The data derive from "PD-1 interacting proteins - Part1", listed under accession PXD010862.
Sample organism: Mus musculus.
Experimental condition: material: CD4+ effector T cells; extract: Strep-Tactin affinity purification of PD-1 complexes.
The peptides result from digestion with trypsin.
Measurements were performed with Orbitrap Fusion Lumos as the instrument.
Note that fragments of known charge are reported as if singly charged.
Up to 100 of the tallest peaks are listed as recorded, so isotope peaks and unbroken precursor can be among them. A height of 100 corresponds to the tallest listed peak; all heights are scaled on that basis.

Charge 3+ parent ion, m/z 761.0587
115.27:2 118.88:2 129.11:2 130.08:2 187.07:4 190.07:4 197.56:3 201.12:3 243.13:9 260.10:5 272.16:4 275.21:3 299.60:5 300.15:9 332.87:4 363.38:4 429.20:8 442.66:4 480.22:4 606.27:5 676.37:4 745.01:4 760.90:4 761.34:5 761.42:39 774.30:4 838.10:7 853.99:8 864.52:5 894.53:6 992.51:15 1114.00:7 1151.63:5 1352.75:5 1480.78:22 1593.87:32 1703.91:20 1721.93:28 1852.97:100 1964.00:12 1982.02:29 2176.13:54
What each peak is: y15 = 1852.97, y13 = 1593.87, y16 = 1982.02, y14 = 1721.93, y12 = 1480.78, y14-H2O = 1703.91, y16-H2O = 1964.00, b3 = 300.15, internal LE = 243.13, b4 = 429.20, internal MQ = 260.10, y9 = 1151.63, y7 = 864.52, b2 = 187.07, y11 2+ = 676.37, a3 = 272.16, y2 = 275.21, internal SL = 201.12
First choice: ADLEMQIESLTE(cam)ELAYLKK
Match confidence: medium, 70%
Precursor neutral mass: 2280.154 Da